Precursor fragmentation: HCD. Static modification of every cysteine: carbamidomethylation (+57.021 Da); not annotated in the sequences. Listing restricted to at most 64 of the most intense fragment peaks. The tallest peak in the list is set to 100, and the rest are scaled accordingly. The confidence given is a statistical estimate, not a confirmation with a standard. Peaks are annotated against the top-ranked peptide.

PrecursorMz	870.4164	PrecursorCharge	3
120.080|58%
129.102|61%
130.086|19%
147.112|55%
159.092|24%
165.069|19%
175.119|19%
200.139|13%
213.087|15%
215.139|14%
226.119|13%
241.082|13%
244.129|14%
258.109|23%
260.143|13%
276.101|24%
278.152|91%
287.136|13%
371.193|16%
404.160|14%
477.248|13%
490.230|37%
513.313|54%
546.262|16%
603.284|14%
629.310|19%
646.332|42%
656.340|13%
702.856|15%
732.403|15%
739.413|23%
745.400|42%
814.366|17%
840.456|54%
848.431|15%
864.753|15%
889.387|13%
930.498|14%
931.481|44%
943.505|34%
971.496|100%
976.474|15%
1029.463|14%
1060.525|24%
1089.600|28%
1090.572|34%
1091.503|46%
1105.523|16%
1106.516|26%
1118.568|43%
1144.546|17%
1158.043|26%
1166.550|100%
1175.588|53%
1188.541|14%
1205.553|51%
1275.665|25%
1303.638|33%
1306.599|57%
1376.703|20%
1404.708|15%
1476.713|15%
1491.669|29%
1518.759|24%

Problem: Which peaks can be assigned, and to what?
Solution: 120.080 F immonium | 129.102 y1-H2O | 130.086 y1-NH3 | 147.112 y1 | 159.092 W immonium | 213.087 internal-PD | 215.139 internal-TL | 226.119 b3-H2O | 244.129 b3 | 260.143 y2-H2O | 278.152 y2 | 287.136 internal-GQT | 477.248 b9-H2O²⁺ | 490.230 y4 | 513.313 b5 | 546.262 y8²⁺ | 603.284 y9²⁺ | 629.310 y5-NH3 | 646.332 y5 | 702.856 b13²⁺ | 739.413 b7 | 745.400 y6 | 840.456 b8 | 864.753 parent-NH3³⁺ | 931.481 y7 | 943.505 a9 | 971.496 b9 | 1090.572 a10 | 1091.503 y8 | 1118.568 b10 | 1158.043 b20-NH3²⁺ | 1166.550 b20²⁺ | 1175.588 b11 | 1188.541 y9-NH3 | 1205.553 y9 | 1303.638 b12 | 1306.599 y10 | 1376.703 a13 | 1404.708 b13 | 1491.669 y12

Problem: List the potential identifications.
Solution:
#1 AATLRPETMFGQTNCWVRPDMK 0.99

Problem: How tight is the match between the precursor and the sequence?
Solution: Expected m/z 870.4189; deviation -2.9 ppm.